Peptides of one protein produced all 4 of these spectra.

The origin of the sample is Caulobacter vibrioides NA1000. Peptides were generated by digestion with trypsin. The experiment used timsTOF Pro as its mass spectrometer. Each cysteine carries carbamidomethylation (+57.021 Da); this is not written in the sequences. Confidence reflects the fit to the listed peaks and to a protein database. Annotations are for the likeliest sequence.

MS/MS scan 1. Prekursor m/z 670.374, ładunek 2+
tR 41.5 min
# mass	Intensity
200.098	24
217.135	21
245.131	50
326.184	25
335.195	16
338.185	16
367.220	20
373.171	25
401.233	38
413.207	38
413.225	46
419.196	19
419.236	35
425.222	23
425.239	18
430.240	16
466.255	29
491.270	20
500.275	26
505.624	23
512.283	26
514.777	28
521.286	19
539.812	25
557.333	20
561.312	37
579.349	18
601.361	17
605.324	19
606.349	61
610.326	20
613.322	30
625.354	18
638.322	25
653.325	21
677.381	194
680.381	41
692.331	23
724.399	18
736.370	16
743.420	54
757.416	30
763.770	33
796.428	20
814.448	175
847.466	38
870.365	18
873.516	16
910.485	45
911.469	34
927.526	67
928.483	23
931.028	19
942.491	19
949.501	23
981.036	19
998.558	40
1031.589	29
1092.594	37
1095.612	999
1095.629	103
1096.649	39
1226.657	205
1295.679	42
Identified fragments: 335.195 -> y3, 606.349 -> y6, 677.381 -> y7, 814.448 -> y8, 927.526 -> y9, 998.558 -> y10, 1095.612 -> y11, 1226.657 -> y12, 245.131 -> b2, 413.225 -> b4, 1092.594 -> b11, 796.428 -> y8-H2O, 910.485 -> y9-NH3, 491.270 -> y10-NH3^2, 605.324 -> y12-NH3^2, 217.135 -> a2, 561.312 -> int PAIHAA
Match: IMPAIHAASISTK
P(correct): 0.99

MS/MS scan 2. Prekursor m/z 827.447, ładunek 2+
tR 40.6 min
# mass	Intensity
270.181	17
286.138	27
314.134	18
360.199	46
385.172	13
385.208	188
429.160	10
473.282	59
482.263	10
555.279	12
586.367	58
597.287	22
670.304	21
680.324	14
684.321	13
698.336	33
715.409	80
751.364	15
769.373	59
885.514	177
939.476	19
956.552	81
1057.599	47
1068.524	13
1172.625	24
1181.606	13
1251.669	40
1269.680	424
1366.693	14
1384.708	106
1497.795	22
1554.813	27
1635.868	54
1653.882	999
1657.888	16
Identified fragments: 360.199 -> y3, 473.282 -> y4, 586.367 -> y5, 715.409 -> y6, 885.514 -> y8, 956.552 -> y9, 1057.599 -> y10, 1172.625 -> y11, 1269.680 -> y12, 1384.708 -> y13, 1497.795 -> y14, 1554.813 -> y15, 270.181 -> b3, 385.208 -> b4, 482.263 -> b5, 597.287 -> b6, 698.336 -> b7, 769.373 -> b8, 939.476 -> b10, 1068.524 -> b11, 1181.606 -> b12, 1251.669 -> y12-H2O, 1366.693 -> y13-H2O, 680.324 -> b7-H2O, 751.364 -> b8-H2O, 1653.882 -> p, 286.138 -> int GLD, 314.134 -> int PDT, 385.172 -> int PDTA, 429.160 -> int DPDT, 555.279 -> int PDTAGL
Match: VGLDPDTAGLEIINAR
P(correct): 0.99

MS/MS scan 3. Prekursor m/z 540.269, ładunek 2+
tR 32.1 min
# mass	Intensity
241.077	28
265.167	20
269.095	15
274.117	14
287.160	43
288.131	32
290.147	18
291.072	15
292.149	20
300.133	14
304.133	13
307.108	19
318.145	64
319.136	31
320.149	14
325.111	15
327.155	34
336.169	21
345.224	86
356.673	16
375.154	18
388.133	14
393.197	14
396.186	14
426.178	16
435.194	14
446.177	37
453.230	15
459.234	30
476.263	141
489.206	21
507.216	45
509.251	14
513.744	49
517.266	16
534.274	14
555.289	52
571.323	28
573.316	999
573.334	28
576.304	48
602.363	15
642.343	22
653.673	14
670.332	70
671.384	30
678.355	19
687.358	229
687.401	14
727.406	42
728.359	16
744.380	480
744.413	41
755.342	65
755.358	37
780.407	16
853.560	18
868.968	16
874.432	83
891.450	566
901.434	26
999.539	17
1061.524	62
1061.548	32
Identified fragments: 345.224 -> y3, 476.263 -> y4, 573.316 -> y5, 287.160 -> y5^2, 687.358 -> y6, 744.380 -> y7, 891.450 -> y8, 507.216 -> b5, 459.234 -> y4-NH3, 670.332 -> y6-NH3, 874.432 -> y8-NH3, 318.145 -> b3-H2O, 489.206 -> b5-H2O
Match: STFGNPMGLR
P(correct): 0.99

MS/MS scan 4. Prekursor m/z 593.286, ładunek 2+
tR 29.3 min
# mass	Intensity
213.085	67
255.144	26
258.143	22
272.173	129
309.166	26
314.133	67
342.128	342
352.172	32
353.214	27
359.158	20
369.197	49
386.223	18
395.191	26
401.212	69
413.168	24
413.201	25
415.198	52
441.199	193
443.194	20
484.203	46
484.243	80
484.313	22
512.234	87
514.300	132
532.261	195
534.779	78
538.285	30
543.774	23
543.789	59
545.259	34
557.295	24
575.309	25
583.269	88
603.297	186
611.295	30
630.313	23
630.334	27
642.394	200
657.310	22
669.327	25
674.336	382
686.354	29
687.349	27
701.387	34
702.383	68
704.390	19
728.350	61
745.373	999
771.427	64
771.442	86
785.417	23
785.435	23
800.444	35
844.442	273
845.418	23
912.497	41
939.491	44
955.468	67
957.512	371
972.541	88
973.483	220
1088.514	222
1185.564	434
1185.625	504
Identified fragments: 369.197 -> y3, 532.261 -> y4, 603.297 -> y5, 674.336 -> y6, 745.373 -> y7, 844.442 -> y8, 973.483 -> y9, 1088.514 -> y10, 213.085 -> b2, 342.128 -> b3, 441.199 -> b4, 512.234 -> b5, 583.269 -> b6, 352.172 -> y3-NH3, 657.310 -> y6-NH3, 728.350 -> y7-NH3, 955.468 -> y9-H2O, 314.133 -> a3, 413.201 -> a4, 484.243 -> a5, 1185.564 -> p
Match: PDEVAAAYHGR
P(correct): 0.99

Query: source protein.
NADP-dependent malic enzyme (CCNA_03663, A0A0H3CFK2).

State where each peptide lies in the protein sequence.
PDEVAAAYHGR (369-379), VGLDPDTAGLEIINAR (495-510), STFGNPMGLR (642-651), IMPAIHAASISTK (702-714).

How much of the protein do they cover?
In residues: 50 of 766, or 7%.